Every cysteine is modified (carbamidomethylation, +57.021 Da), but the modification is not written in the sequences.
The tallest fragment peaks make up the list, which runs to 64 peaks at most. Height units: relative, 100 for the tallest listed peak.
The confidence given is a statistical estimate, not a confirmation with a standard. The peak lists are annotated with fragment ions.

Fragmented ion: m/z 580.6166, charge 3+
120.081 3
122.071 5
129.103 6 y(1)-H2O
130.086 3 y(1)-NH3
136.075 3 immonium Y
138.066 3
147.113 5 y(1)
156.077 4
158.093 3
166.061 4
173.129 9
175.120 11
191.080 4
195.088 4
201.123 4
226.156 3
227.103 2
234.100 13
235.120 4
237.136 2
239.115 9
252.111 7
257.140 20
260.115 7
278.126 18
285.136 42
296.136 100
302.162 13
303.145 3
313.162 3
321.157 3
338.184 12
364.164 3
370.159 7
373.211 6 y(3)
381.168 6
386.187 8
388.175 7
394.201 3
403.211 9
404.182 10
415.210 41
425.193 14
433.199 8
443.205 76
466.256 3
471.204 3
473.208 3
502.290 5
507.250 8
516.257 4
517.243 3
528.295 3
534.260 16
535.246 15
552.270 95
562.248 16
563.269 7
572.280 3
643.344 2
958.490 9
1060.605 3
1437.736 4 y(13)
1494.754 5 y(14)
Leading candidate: GSTGPDGHYQAAPKPEK - 90%
Formula: C75H114N22O26
Calculated mass: 1738.8275 Da
Matched intensity: 4%
Cleavages seen: 4 of 16
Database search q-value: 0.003

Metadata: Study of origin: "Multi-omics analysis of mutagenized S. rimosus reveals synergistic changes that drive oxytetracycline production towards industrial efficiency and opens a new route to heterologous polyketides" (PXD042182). This sample is of Streptomyces rimosus subsp. rimosus origin. Sample conditions: material: cells. Digested with trypsin. Acquisition instrument: Q Exactive HF. Charge deconvolution was applied to those fragments whose charge was readable.